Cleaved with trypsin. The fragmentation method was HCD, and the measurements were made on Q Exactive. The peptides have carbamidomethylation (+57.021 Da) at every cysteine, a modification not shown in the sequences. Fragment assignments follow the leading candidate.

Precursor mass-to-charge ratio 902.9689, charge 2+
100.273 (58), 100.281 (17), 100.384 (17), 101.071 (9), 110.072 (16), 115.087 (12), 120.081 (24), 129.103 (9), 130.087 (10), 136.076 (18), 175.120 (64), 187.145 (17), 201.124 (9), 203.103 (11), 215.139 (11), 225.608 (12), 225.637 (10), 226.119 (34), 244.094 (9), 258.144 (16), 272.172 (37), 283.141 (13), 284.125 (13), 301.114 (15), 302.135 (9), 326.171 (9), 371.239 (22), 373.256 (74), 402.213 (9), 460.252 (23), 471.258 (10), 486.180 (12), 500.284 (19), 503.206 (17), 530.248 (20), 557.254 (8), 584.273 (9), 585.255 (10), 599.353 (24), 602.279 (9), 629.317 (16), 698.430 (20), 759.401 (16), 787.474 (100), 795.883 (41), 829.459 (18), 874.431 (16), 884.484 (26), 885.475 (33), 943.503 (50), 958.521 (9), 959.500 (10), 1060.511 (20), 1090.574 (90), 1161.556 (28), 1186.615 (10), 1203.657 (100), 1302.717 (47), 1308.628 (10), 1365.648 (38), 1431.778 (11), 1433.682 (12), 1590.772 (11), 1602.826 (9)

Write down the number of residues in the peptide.
16 residues.

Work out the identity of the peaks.
  175.120 y1+
  272.172 y2+
  371.239 y3+
  500.284 y4+
  599.353 y5+
  698.430 y6+
  829.459 y7+
  943.503 y8+
  1090.574 y9+
  1203.657 y10+
  1302.717 y11+
  1431.778 y12+
  1602.826 y14+
  203.103 b2+
  503.206 b5+
  602.279 b6+
  1186.615 y10-NH3+
  486.180 b5-NH3+
  584.273 b6-H2O+
  585.255 b6-NH3+
  244.094 int. NE
  301.114 int. GNE
  326.171 int. EVP
  120.081 imm(F)

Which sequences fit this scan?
{"TTGNEVLFNMVVEVPR": "99%"}

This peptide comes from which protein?
inorganic diphosphatase (PPA2, A0A8V0XKR9, Gallus gallus), residues 90 to 105.

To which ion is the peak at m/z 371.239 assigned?
That peak, m/z 371.239, is y3+: the last 3 residues (VPR), charge 1+.

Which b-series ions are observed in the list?
b2, b5 and b6.